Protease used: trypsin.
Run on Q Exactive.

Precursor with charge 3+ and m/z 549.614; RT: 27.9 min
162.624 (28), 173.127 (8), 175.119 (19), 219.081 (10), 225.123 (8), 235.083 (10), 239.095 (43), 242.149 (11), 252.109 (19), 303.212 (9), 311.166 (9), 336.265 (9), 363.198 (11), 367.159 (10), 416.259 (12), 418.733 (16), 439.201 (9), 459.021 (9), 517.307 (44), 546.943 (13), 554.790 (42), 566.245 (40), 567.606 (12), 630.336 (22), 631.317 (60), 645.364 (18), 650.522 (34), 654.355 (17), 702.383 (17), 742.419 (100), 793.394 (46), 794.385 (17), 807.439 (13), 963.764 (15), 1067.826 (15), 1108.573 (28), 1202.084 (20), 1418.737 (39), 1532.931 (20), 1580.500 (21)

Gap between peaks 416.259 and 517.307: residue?
Delta = 101.048; match: threonine (T) (residue mass 101.048).

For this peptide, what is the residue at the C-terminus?
Arginine [R].

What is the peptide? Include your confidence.
IQAKPES[Phospho]APQTLQR
Match confidence: 99%
Runners-up: none

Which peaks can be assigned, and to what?
| m/z | ion |
|---|---|
| 175.119 | y1 |
| 225.123 | b2-NH3 |
| 242.149 | b2 |
| 363.198 | y6-NH3^2+ |
| 416.259 | y3 |
| 517.307 | y4 |
| 554.790 | y10-H3PO4^2+ |
| 645.364 | y5 |
| 654.355 | y12-H3PO4^2+ |
| 742.419 | y6 |
| 807.439 | b8-H3PO4 |
| 1108.573 | y10-H3PO4 |

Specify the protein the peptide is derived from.
Unc-13 homolog C isoform X1 (unc13c, A0A6P6RBJ2, Carassius auratus), residues 776 to 789; number of other genes with the same peptide: 1.

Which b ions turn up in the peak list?
b2.

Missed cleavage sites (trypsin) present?
The peptide contains none.